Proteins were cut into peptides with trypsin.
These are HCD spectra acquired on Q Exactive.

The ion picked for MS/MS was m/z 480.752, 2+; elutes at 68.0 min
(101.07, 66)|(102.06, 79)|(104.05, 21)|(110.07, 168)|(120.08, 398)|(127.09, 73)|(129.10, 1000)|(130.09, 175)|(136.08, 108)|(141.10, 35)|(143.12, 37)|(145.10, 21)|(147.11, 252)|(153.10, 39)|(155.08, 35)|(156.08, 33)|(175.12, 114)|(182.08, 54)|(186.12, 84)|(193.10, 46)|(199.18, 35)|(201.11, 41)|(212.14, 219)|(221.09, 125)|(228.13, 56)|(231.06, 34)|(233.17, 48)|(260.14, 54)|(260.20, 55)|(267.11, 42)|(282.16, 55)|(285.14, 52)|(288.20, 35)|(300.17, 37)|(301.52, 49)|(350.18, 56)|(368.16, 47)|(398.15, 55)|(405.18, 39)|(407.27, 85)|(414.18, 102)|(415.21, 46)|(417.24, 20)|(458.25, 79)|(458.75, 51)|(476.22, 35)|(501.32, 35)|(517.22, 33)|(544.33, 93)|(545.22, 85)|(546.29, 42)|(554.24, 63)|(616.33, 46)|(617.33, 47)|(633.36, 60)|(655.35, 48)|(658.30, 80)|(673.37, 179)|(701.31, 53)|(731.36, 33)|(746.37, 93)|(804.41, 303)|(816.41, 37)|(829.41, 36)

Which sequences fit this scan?
[Carbamidomethyl]-VMEHFIK, probability 0.90

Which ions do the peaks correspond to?
102.06: immonium E | 104.05: immonium M | 110.07: immonium H | 120.08: immonium F | 129.10: a1 | 130.09: y1-NH3 | 147.11: y1 | 260.14: a2 | 260.20: y2 | 267.11: int EH | 285.14: int HF | 398.15: int MEH | 407.27: y3 | 414.18: int EHF | 544.33: y4 | 545.22: int MEHF | 554.24: b4 | 655.35: y5-H2O | 673.37: y5 | 701.31: b5 | 804.41: y6

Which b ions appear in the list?
b4 and b5.